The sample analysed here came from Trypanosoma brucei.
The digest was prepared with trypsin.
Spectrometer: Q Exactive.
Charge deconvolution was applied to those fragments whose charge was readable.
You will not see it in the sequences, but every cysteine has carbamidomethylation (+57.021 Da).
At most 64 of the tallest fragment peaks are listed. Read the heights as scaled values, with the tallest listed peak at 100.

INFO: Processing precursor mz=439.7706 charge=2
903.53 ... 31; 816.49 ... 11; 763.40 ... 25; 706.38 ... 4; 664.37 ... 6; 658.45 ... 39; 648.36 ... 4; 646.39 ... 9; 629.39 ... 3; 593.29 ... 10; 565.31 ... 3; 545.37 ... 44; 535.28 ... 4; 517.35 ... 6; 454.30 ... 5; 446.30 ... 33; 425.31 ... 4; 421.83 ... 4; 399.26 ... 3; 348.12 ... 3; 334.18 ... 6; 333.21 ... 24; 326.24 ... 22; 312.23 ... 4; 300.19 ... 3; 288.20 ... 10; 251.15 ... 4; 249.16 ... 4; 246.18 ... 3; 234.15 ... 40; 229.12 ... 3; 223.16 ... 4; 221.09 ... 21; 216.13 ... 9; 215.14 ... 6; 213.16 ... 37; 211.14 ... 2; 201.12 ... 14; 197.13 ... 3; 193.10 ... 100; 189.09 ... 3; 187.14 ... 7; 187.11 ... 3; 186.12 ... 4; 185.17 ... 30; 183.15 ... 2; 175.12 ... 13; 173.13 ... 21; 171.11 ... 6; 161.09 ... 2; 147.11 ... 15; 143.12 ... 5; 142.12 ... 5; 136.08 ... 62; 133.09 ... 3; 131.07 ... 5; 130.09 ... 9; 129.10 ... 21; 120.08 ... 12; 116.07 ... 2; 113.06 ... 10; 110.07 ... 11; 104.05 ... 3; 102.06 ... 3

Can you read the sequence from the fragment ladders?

The neutral mass of the precursor (m/z 439.7706, 2+) is 877.527 Da.

The y ladder begins at 19.018 (water plus a proton) and is read from the C-terminus:
y1 147.11: +128.09 = K
y2 234.15: +87.04 = S
y3 333.21: +99.06 = V
y4 446.30: +113.09 = L/I
y5 545.37: +99.07 = V
y6 658.45: +113.08 = L/I
Subtracting the last y ion from MH+: 220.08 = a gap consistent with G + Y

b series, read from the N-terminus, starting from a proton (1.007):
b2 221.09: +220.08 = a gap consistent with G + Y
b3 334.18: +113.09 = L/I

From these steps alone: <220.08>LVLVSK. Leu and Ile weigh the same, so both are written L.

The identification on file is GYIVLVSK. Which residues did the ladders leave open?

220.08 = GY (calculated 220.085)
Total: 877.527 Da calculated, 877.527 Da from the precursor.

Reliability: 0.99
Peak identities: 129.10 = y1-H2O, 130.09 = y1-NH3, 136.08 = immonium Y, 147.11 = y1, 185.17 = internal-IV-CO, 187.11 = internal-VS, 193.10 = a2, 213.16 = internal-IV, 215.14 = y4-NH3²⁺, 216.13 = y2-H2O, 221.09 = b2, 234.15 = y2, 300.19 = internal-LVS, 312.23 = internal-VLV, 326.24 = internal-IVL, 333.21 = y3, 334.18 = b3, 399.26 = internal-VLVS, 425.31 = internal-IVLV, 446.30 = y4, 545.37 = y5, 658.45 = y6